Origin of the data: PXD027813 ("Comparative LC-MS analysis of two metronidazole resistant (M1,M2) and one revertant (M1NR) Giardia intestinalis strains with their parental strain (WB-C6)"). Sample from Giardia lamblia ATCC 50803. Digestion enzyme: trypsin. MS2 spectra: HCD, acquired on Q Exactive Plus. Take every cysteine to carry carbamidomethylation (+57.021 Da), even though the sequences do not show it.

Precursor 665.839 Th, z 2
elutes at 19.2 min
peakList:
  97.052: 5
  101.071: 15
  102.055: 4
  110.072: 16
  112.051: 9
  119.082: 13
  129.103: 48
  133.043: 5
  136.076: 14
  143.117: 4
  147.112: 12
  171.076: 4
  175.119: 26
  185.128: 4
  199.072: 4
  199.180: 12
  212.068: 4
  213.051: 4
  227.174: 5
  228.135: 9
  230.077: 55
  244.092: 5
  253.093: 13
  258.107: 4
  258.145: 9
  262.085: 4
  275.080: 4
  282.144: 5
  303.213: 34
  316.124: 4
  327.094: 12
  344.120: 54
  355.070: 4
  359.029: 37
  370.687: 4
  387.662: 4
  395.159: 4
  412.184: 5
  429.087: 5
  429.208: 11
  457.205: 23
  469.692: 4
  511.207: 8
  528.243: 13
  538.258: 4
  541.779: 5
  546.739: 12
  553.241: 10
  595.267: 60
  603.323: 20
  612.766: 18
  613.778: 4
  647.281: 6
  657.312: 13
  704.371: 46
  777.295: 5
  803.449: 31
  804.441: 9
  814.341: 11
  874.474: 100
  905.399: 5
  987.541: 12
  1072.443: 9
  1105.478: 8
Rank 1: DNNIAVTGQDKR [0.50]; DNNLAVTGQDKR [0.50]
Marked peaks, taking the likeliest candidate:
y1 175.119
y2 303.213
y5 603.323
y6 704.371
y7 803.449
y8 874.474
b2 230.077
b3 344.120
b4 457.205
b5 528.243
b2-H2O 212.068
b2-NH3 213.051
b3-NH3 327.094
a3 316.124
a4 429.208
internal IA 185.128
internal NI 228.135
internal QD 244.092
internal VTG 258.145
imm(Q) 101.071